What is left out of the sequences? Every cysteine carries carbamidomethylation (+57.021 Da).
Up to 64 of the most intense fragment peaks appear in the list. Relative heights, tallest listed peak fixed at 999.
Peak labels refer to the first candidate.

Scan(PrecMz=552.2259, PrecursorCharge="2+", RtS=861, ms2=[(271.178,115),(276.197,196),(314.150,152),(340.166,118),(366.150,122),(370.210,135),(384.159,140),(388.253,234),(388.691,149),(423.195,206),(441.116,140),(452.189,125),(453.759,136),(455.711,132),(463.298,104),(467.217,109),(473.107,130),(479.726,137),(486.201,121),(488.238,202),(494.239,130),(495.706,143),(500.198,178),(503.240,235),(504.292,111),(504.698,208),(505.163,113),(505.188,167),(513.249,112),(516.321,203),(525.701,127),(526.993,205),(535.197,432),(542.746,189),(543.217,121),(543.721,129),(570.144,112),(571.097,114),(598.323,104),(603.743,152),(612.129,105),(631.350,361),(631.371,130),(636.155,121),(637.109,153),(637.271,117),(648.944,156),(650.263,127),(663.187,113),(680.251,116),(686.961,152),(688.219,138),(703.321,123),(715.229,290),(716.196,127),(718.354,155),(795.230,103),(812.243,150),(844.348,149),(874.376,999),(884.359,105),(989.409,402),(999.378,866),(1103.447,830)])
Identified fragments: 874.376 -> y6, 1103.447 -> precursor, 989.409 -> y7, 631.350 -> y5, 503.240 -> precursor-H3PO4^2+, 388.253 -> y3, 516.321 -> y4, 812.243 -> b6-NH3, 370.210 -> internal-QLQ, 473.107 -> b3, 543.721 -> precursor-NH3^2+, 716.196 -> b5, 486.201 -> y7-H2O^2+, 543.217 -> precursor-H2O^2+, 571.097 -> b4-NH3
Leading candidate: NDY[Phospho]DQLQK
Match confidence: confident
Lower-ranked matches: none in contention
Mods: phosphorylation on Y3
Theoretical neutral mass: 1102.4332 Da
Precursor error: +3.6 ppm
Bonds covered: 5 of 7
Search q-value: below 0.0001
Protein's organism: Homo sapiens
Observed mass: 1102.437 Da

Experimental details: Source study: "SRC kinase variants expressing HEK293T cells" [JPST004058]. Sample origin: Homo sapiens. Sample details: strain: HEK293T; material: cell lysate; extract: TiO2 phosphopeptide enrichment. Proteins were cut into peptides with trypsin.